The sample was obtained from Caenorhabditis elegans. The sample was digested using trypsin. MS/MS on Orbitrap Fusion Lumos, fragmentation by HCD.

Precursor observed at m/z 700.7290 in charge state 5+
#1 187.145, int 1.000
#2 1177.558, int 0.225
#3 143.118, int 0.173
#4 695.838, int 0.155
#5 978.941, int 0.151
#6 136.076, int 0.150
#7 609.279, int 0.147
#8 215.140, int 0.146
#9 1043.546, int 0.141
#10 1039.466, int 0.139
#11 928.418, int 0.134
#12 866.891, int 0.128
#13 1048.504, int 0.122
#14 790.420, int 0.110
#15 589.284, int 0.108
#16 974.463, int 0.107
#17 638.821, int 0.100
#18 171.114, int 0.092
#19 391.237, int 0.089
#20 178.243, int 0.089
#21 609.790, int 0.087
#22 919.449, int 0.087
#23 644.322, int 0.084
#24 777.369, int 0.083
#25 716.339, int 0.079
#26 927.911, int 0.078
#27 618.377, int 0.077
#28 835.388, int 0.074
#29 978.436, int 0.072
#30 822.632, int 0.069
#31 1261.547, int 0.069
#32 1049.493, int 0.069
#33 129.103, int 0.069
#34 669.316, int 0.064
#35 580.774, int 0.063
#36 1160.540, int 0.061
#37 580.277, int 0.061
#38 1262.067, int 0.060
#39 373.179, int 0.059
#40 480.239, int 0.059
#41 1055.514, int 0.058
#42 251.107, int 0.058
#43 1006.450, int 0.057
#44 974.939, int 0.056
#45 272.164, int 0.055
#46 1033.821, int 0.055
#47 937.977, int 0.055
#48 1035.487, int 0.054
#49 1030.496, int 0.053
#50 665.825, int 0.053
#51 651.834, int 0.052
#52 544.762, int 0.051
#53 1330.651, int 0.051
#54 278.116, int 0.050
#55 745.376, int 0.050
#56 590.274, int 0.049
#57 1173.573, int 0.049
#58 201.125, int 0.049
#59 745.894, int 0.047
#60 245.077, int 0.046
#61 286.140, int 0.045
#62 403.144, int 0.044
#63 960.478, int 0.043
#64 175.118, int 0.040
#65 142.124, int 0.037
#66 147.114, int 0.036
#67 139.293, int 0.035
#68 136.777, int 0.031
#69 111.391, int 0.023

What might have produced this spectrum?
TIGLDSTYKGHEELTGEDYNVEEEGDRAPFK (prob. 0.99)

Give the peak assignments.
y1-18 (129.103) | Imm-Y (136.076) | int IG-28 (143.118) | y1 (147.114) | int IG (171.114) | a2 (187.145) | b2 (215.140) | int ED (245.077) | b3 (272.164) | int YN (278.116) | int GLD (286.140) | y3 (391.237) | y10-18^2+ (580.277) | y10-17^2+ (580.774) | y10^2+ (589.284) | y5 (618.377) | y11^2+ (638.821) | b12^2+ (651.834) | y12^2+ (695.838) | b13^2+ (716.339) | y13^2+ (777.369) | y7 (790.420) | y8 (919.449) | y16^2+ (927.911) | y16^2+ 13C (928.418) | y17^2+ (978.436) | y17^2+ 13C (978.941) | y9-18 (1030.496) | y9 (1048.504) | y10-17 (1160.540) | b11 (1173.573) | y10 (1177.558)

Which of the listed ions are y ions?
y1, y3, y5, y7, y8, y9, y10, y11, y12, y13, y16 and y17.

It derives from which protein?
Large ribosomal subunit protein uL18 (rpl-5, P49405), residues 112 to 142.

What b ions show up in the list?
b2, b3, b11, b12 and b13.